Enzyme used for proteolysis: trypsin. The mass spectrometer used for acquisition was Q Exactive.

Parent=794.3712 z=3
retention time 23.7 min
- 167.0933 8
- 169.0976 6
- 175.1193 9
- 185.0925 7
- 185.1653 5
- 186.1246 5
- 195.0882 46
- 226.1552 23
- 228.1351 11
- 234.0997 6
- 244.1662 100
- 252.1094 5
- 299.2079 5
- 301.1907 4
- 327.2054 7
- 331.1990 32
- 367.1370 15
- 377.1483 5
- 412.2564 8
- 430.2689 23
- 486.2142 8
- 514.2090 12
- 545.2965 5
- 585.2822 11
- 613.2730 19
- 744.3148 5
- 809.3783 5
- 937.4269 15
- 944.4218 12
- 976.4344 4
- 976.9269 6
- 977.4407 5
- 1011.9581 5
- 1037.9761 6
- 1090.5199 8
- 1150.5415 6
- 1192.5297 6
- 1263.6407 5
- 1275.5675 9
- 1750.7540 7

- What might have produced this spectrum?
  {"HGGDFVMATPDRIEYM(ox)DVSPK": "90%", "HGGDFVM(ox)ATPDRIEYMDVSPK": "5%"}
The peaks do not settle the modification site.

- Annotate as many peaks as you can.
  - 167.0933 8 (a2+)
- 169.0976 6 (none)
- 175.1193 9 (none)
- 185.0925 7 (int(SP))
- 185.1653 5 (none)
- 186.1246 5 (none)
- 195.0882 46 (b2+)
- 226.1552 23 (y2-H2O+)
- 228.1351 11 (none)
- 234.0997 6 (b3-H2O+)
- 244.1662 100 (y2+)
- 252.1094 5 (b3+)
- 299.2079 5 (none)
- 301.1907 4 (none)
- 327.2054 7 (none)
- 331.1990 32 (y3+)
- 367.1370 15 (b4+)
- 377.1483 5 (int(GGDF))
- 412.2564 8 (y4-H2O+)
- 430.2689 23 (y4+)
- 486.2142 8 (a5+)
- 514.2090 12 (b5+)
- 545.2965 5 (y5+)
- 585.2822 11 (a6+)
- 613.2730 19 (b6+)
- 744.3148 5 (b7+)
- 809.3783 5 (none)
- 937.4269 15 (none)
- 944.4218 12 (none)
- 976.4344 4 (b17++)
- 976.9269 6 (none)
- 977.4407 5 (none)
- 1011.9581 5 (none)
- 1037.9761 6 (none)
- 1090.5199 8 (none)
- 1150.5415 6 (none)
- 1192.5297 6 (none)
- 1263.6407 5 (none)
- 1275.5675 9 (none)
- 1750.7540 7 (none)

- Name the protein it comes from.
  DNA-directed RNA polymerase subunit beta (rpoB, A0A0K2GAJ6), residues 645 to 665.

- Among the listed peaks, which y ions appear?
  y2, y3, y4 and y5.

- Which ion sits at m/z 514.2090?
  That's b5+ at m/z 514.2090, in other words the first 5 residues (HGGDF), charge 1+.

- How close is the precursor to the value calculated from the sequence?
  The theoretical m/z is 794.3682, which gives an error of +3.8 ppm.